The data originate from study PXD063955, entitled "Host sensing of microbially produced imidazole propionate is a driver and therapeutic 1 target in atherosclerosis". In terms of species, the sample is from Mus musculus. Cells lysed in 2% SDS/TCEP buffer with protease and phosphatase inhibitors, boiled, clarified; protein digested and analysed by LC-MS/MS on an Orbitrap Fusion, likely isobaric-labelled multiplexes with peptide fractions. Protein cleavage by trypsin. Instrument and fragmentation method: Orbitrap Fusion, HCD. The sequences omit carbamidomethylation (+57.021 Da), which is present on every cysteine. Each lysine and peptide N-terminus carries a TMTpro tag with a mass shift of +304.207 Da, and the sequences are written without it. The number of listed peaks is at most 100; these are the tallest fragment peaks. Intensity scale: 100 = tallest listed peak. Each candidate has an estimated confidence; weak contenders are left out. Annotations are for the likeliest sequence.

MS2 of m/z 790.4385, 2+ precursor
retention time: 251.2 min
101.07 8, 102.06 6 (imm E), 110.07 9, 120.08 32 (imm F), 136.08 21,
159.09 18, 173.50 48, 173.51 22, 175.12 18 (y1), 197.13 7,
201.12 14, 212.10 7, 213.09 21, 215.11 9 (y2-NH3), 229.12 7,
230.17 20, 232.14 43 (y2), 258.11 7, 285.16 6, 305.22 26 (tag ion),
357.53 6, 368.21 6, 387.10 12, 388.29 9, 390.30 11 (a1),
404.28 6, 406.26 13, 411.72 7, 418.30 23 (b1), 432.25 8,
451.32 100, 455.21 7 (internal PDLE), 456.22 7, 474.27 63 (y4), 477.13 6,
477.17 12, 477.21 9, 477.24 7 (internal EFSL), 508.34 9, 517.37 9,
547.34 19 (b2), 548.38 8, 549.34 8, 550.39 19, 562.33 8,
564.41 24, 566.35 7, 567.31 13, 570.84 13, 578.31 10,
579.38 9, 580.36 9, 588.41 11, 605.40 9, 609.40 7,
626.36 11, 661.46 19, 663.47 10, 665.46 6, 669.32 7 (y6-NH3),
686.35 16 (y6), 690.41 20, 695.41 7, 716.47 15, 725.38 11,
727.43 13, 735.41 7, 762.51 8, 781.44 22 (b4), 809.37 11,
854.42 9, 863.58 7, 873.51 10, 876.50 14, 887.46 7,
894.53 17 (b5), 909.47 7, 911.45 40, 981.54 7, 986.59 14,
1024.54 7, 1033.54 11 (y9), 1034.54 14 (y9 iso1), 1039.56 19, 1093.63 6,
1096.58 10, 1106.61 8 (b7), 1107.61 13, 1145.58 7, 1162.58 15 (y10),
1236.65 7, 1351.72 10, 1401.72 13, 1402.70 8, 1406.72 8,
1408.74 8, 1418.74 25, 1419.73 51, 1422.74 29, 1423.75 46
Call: IEFSLPDLEGR, 99%
Theoretical neutral mass: 1578.8578 Da
Precursor mass error: +2.9 ppm
Bonds covered: 7 of 10
Source protein: 26S proteasome regulatory subunit 7 (Psmc2, P46471)
Protein positions: 341-351
Stretches of unproven order: F3-S4, P6-D7, L8-E9